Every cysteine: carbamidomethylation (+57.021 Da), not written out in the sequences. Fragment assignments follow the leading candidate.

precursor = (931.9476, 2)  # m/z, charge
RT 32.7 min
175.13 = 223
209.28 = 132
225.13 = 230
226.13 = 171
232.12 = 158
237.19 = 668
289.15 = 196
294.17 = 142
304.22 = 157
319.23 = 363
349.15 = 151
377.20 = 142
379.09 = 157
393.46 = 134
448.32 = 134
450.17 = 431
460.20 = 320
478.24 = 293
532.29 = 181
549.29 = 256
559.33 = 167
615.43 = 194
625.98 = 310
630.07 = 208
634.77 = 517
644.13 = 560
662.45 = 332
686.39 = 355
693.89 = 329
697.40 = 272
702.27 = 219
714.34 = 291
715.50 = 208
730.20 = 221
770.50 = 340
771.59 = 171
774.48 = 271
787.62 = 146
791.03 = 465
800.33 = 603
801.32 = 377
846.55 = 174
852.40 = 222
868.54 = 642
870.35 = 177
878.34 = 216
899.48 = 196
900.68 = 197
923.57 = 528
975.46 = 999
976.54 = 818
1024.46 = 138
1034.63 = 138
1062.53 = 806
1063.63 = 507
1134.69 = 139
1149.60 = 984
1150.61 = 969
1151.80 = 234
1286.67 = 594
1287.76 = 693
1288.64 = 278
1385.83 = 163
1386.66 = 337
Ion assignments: 175.13 = y1; 232.12 = y2; 319.23 = y3; 448.32 = y4; 549.29 = y5; 662.45 = y6; 878.34 = y8; 975.46 = y9; 1062.53 = y10; 1149.60 = y11; 1286.67 = y12; 644.13 = y12^2; 1385.83 = y13; 379.09 = b4; 478.24 = b5; 714.34 = b7; 774.48 = y7-NH3; 304.22 = b3-H2O; 460.20 = b5-H2O; 559.33 = b6-H2O; 697.40 = b7-NH3; 237.19 = a2; 294.17 = a3; 686.39 = a7; 1063.63 = y10+i
Putative peptide: TYGGVVHSSPSELTESGR
Confidence: 99%
Chemical formula: C78H123N23O30 | Monoisotopic mass: 1861.8806 Da | Precursor error: +0.0 ppm | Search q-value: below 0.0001 | Source protein: tryptophan synthase (MSMEI_3224, I7G1M3) | Observed mass: 1861.881 Da

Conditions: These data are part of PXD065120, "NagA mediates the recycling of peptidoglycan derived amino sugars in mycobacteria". The sample was sourced from Mycolicibacterium smegmatis. Protein digestion was performed with trypsin. The measurements were made on Orbitrap Fusion. Fragment masses are of low resolution, good to about 0.5 m/z.